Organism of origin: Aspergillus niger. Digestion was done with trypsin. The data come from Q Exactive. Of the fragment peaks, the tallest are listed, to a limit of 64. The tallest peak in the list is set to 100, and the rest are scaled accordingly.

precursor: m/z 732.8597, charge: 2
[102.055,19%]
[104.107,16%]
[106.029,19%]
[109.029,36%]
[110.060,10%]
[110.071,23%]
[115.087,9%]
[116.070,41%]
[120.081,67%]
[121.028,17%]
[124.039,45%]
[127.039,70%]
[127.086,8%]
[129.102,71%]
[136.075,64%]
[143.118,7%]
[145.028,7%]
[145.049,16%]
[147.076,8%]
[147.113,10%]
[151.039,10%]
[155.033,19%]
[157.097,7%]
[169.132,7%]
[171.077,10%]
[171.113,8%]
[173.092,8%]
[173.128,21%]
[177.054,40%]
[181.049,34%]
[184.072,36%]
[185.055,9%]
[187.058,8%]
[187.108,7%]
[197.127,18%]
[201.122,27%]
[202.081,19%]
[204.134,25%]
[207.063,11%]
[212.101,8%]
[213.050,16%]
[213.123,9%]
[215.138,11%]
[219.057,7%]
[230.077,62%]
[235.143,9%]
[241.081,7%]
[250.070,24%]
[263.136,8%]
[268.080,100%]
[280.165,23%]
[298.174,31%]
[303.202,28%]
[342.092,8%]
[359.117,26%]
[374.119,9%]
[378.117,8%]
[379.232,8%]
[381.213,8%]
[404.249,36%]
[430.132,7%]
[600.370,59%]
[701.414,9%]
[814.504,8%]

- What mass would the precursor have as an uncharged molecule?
  The value is 1463.705 Da, the product of (m/z − 1.00728) and 2.

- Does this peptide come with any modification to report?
  No.

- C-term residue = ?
  K (lysine).

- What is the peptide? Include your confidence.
  1. NDEEYLTPVTVGK [very strong, 99%]

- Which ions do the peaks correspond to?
  y1-H2O 129.102
imm. Y 136.075
b2 230.077
y6 600.370
y4 404.249
internal-TPV 298.174
y3 303.202
b3 359.117
y2 204.134
internal-TPV-H2O 280.165
imm. E 102.055
a2 202.081
b2-NH3 213.050
y1 147.113
y7 701.414
internal-DEE 374.119
y8 814.504
b3-NH3 342.092
y2-NH3 187.108

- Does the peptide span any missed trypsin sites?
  Zero.

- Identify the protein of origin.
  Aspergillopepsin-1 (pepA, P55325), residues 81 to 93 (other genes whose proteins hold it: 2).